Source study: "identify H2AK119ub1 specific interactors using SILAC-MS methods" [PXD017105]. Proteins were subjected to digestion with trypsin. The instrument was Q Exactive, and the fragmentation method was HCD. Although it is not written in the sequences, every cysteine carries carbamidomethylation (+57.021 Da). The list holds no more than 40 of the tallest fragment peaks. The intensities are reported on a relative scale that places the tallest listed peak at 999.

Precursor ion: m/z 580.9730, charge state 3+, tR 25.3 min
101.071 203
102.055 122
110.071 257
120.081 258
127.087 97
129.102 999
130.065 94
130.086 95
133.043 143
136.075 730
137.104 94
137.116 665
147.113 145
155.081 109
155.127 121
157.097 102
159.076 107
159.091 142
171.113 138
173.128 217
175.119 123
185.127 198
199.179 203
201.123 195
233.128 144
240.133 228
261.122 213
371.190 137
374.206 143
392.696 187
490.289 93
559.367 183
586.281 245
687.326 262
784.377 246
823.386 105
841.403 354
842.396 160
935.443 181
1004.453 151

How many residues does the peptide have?
It has 15 residues.

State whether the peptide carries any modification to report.
Yes, report a heavy SILAC label on K3 and a heavy SILAC label on R15.

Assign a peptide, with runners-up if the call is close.
LNK[+8.0142]PYIYGPTSQGER[+10.0083]
Match confidence: secure

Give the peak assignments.
101.07 immonium Q; 102.06 immonium E; 136.08 immonium Y; 185.13 y1; 371.19 y3; 374.21 internal-PYI; 392.70 y7^2; 586.28 y5; 687.33 y6; 784.38 y7; 823.39 y8-H2O; 841.40 y8; 1004.45 y9

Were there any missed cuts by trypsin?
There are none.

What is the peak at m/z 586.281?
It is y5 at m/z 586.281: the last 5 residues (SQGER), charge 1+.

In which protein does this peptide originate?
General transcription and DNA repair factor IIH helicase/translocase subunit XPB (ERCC3, P19447), residues 575 to 589.

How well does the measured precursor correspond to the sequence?
Taking 580.9727 as the calculated m/z, the error equals +0.6 ppm.